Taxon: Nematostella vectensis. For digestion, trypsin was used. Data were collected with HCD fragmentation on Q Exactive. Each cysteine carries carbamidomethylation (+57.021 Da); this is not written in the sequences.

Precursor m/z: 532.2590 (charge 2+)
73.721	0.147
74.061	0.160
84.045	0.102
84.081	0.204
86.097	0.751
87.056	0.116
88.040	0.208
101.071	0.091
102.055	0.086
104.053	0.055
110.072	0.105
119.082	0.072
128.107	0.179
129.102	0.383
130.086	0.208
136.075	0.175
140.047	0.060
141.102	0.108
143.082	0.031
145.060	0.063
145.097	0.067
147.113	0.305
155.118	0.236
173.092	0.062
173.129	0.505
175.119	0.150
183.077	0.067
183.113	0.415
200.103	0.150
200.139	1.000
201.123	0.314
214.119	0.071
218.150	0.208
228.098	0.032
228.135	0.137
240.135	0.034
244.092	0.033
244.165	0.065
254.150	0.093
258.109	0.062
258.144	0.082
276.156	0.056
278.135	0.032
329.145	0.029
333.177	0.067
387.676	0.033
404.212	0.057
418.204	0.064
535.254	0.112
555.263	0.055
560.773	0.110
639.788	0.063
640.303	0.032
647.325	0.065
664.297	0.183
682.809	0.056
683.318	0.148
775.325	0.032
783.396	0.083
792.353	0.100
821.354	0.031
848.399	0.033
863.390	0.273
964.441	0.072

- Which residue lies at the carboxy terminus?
  Residue: lysine (K).

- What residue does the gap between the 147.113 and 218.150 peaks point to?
  The distance between the peaks is 71.037, which fits the residue mass of alanine (A), 71.037.

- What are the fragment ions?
  y1 +K = 147.113, y2 +A = 218.150, y3 +D = 333.177, y4 +A = 404.212, y5 +M = 535.254, y6 +E = 664.297, y7 +Q = 792.353, y8 +A = 863.390, y9 +T = 964.441, b2 +VT = 201.123, y1-18 = 129.102, y1-17 = 130.086, y2-18 = 200.139, y7-17 = 775.325, y7-18(2+) = 387.676, b2-18 = 183.113, b3-18 = 254.150, a2 = 173.129, a3 = 244.165, ADA internal = 258.109, AQE internal = 329.145, imm. T = 74.061, imm. E-18 = 84.045, imm. K-17 = 84.081, imm. D = 88.040, imm. Q = 101.071, imm. E = 102.055, imm. M = 104.053

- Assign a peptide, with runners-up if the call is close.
  VTAQEMADAK
P(correct): 0.99

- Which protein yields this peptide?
  NADH dehydrogenase [ubiquinone] 1 beta subcomplex subunit 7 (NEMVEDRAFT_v1g232250, A7RTS0), residues 10 to 19; the same sequence is also encoded elsewhere (other genes: 1).

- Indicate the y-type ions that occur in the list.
  y1, y2, y3, y4, y5, y6, y7, y8 and y9.